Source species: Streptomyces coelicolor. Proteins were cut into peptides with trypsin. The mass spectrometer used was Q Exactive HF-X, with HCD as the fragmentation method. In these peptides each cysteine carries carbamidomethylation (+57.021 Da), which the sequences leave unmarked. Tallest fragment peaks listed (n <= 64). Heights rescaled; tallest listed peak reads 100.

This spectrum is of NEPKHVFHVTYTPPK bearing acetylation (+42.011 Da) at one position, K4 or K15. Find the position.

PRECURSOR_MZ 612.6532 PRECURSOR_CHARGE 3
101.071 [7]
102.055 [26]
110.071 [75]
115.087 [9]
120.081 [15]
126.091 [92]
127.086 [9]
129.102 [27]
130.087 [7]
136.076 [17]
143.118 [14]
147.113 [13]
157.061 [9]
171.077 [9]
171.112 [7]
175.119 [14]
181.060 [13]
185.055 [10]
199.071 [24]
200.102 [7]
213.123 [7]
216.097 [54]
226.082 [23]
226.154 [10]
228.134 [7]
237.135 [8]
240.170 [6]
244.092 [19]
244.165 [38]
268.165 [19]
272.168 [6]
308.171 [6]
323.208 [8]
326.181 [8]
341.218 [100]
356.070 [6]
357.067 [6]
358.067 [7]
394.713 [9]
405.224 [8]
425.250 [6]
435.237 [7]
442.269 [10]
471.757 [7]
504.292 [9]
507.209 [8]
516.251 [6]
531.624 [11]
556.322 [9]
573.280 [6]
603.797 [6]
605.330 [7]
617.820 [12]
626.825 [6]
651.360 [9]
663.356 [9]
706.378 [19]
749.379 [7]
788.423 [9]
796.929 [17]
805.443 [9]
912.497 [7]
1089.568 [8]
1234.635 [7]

Localization to K4 is in line with y2 at 244.165, y3 at 341.218 and y6 at 706.378; localization to K15 is not. Position of the modification: K4. Written out: NEPK(ac)HVFHVTYTPPK.

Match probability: 99%
Ions assigned:
y1	147.113
y2	244.165
y3	341.218
y3^2+	171.112
y4	442.269
y5	605.330
y6	706.378
y7	805.443
y8^2+	471.757
y9	1089.568
y11^2+	663.356
y13^2+	796.929
y13^3+	531.624
b2	244.092
b8^2+	516.251
y1-H2O	129.102
y1-NH3	130.087
y2-H2O	226.154
y3-H2O	323.208
y4-NH3^2+	213.123
y7-NH3	788.423
y7-NH3^2+	394.713
b2-H2O	226.082
a2	216.097
int. HV	237.135
int. PK(ac)-CO	240.170
int. PK(ac)	268.165
int. K(ac)H	308.171
int. PK(ac)H	405.224
int. PK(ac)HV	504.292
int. PK(ac)HVF	651.360
imm(E)	102.055
imm(H)	110.071
imm(F)	120.081
imm(K(ac)-NH3)	126.091
imm(Y)	136.076
imm(K(ac))	143.118